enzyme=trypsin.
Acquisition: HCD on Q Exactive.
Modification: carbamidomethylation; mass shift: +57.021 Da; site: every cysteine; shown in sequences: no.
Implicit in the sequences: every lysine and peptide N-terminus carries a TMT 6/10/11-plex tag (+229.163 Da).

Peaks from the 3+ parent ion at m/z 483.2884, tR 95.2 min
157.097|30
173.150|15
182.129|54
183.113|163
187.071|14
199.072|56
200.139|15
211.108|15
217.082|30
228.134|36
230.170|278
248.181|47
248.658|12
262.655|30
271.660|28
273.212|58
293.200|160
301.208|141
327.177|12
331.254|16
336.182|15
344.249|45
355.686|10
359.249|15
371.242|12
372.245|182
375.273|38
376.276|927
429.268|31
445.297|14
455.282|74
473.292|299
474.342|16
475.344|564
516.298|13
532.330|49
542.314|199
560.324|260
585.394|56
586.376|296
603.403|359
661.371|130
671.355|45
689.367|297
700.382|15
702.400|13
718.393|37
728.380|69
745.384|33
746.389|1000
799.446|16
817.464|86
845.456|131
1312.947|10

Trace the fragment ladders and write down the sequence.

At charge 3+, a precursor m/z of 483.2884 gives a neutral mass of 1446.843 Da.

Series: y; read from: C-terminus; start: water plus a proton (19.018):
y1 376.276: +357.258 = K(+229.16)
y2 475.344: +99.068 = V
y3 603.403: +128.059 = Q
MH+ minus the last y ion: 844.45 = a stretch of undetermined residues

b series read N-terminus first; origin at a proton (1.007):
b1 301.208: +300.201 = A with the terminal +229.16
b2 372.245: +71.037 = A
b3 473.292: +101.047 = T
b4 560.324: +87.032 = S
b5 689.367: +129.043 = E
b6 746.389: +57.022 = G
b7 845.456: +99.067 = V
Gap from the last b ion to MH+ - H2O: 584.38 = a stretch of undetermined residues

matched_peptide = AATSEGVQVK; calculated_mass = 1446.845 Da.

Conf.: almost certain, 99%
Assigned peaks: 376.276 -> y1, 475.344 -> y2, 603.403 -> y3, 301.208 -> b1, 372.245 -> b2, 473.292 -> b3, 560.324 -> b4, 689.367 -> b5, 746.389 -> b6, 845.456 -> b7, 359.249 -> y1-NH3, 585.394 -> y3-H2O, 586.376 -> y3-NH3, 455.282 -> b3-H2O, 542.314 -> b4-H2O, 671.355 -> b5-H2O, 728.380 -> b6-H2O, 273.212 -> a1, 344.249 -> a2, 445.297 -> a3, 532.330 -> a4, 661.371 -> a5, 718.393 -> a6, 817.464 -> a7, 157.097 -> internal GV, 187.071 -> internal EG, 199.072 -> internal SE-H2O, 200.139 -> internal VQ-CO, 217.082 -> internal SE, 228.134 -> internal VQ, 230.170 -> whole tag